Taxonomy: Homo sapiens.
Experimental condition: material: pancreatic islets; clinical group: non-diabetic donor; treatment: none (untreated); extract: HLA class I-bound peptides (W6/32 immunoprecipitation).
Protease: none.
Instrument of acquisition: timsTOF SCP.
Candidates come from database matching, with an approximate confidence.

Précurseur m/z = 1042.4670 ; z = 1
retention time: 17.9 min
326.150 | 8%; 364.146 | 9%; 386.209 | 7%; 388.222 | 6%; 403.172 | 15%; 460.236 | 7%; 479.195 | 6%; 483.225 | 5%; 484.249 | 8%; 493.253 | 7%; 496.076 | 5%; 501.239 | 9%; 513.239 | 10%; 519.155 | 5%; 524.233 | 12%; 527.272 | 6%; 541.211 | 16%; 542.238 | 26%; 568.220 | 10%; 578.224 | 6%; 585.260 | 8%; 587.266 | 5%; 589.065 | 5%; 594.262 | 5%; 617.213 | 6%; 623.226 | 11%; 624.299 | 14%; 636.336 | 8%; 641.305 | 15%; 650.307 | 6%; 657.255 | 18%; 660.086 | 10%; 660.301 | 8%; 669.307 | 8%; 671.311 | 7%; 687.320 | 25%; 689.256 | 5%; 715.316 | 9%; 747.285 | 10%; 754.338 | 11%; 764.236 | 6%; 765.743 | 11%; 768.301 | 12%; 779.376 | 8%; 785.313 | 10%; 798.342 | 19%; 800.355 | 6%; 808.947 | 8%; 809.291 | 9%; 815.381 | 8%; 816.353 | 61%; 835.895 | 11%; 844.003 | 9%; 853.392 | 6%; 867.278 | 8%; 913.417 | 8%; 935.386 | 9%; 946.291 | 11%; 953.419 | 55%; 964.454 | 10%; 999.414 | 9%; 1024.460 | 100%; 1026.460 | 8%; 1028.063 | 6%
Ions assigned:
p-H2O 1024.46
b6 816.35
b7 953.42
y4 542.24
b5 687.32
b6-H2O 798.34
y5 657.26
y4-H2O 524.23
y6-NH3 768.30
y6 785.31
internal-DWEH 568.22
b7-H2O 935.39
b4 501.24
y7 913.42
b5-H2O 669.31
b3 386.21
b4-H2O 483.23
Candidates, best first:
  EKQDWEHA (99%)
Formula: C45H63N13O16
Theoretical neutral mass: 1041.4516 Da
Matched intensity: 50%
Bond coverage: 7 of 7
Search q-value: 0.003
Precursor neutral mass: 1041.460 Da
Order not fixed by the main ion series: none